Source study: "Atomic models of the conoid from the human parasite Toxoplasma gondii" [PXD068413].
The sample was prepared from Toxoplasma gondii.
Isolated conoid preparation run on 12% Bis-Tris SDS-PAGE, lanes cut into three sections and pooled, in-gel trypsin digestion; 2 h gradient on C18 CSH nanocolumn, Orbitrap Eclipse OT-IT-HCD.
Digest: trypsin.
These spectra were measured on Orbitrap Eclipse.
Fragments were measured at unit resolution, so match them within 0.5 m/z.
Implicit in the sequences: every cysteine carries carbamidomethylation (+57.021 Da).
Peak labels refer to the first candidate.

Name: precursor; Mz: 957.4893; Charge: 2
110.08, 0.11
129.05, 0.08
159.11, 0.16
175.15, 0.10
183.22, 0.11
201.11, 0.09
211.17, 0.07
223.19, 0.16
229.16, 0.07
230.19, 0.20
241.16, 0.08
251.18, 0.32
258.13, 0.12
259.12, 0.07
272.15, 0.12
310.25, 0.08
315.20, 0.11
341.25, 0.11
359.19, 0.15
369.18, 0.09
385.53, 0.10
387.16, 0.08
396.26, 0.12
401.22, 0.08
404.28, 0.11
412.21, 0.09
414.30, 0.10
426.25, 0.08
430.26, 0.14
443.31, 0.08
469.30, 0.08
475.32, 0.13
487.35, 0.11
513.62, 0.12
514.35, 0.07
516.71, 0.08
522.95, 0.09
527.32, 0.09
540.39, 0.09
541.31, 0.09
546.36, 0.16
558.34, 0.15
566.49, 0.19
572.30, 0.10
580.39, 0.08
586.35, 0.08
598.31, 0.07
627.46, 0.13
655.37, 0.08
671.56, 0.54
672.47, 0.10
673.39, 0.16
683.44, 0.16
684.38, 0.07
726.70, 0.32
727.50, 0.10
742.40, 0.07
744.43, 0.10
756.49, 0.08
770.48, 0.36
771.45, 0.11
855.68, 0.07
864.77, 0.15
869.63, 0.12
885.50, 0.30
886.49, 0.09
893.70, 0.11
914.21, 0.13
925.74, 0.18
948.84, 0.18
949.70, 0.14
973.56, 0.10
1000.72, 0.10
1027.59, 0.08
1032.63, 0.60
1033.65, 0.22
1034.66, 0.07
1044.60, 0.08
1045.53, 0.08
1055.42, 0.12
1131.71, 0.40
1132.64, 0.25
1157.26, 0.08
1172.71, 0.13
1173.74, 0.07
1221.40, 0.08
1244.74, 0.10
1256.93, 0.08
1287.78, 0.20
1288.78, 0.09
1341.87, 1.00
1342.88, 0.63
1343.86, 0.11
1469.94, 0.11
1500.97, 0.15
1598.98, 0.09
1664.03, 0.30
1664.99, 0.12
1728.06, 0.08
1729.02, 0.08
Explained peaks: 175.15 = y1, 541.31 = y5, 756.49 = y8, 869.63 = y9, 1172.71 = y12, 1287.78 = y13, 1500.97 = y15, 1664.03 = y16, 251.18 = b2, 414.30 = b3, 627.46 = b5, 742.40 = b6, 1045.53 = b9, 396.26 = b3-H2O, 1027.59 = b9-H2O, 223.19 = a2, 948.84 = precursor-H2O++, 1173.74 = y12 isotope, 1288.78 = y13 isotope, 1664.99 = y16 isotope
Best hit: HLYNVDSTDLGSAVAPVR (high)
Modifications: none
Precursor mass error: -0.1 ppm
Matched intensity: 18%
Backbone bonds with an ion: 8 of 17
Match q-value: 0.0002
Protein: CHCH domain-containing protein (TGME49_285510, S8F8M0)
Protein positions: 112-129
Organism: Toxoplasma gondii
Observed mass: 1912.964 Da
Stretches of unproven order: H1-L2, N4-V5, S7-D9, G11-A13, V14-V17